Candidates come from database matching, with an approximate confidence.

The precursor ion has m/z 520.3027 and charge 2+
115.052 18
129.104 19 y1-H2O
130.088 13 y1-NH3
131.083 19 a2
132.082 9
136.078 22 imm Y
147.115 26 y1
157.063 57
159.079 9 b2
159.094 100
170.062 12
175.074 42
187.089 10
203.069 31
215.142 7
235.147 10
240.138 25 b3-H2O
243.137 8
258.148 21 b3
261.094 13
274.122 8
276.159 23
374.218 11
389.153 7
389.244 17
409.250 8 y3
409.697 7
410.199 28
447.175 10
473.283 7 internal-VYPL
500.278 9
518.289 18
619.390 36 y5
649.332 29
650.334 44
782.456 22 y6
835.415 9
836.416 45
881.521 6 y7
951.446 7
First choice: ASVYPLYVK
Assignment confidence: confident
Modified residues: none
Theoretical neutral mass: 1038.5750 Da
Matched intensity: 28%
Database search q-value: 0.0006
Specificity: one end was not made by the enzyme
Stretches of unproven order: A1-S2, P5-L6, Y7-V8

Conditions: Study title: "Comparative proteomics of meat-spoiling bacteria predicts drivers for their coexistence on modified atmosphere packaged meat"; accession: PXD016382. The sample: material: bacterial cells; medium: meat simulation medium; time: exponential growth phase. Digestion: trypsin. Fragment spectra were generated by HCD and measured on Q Exactive HF-X.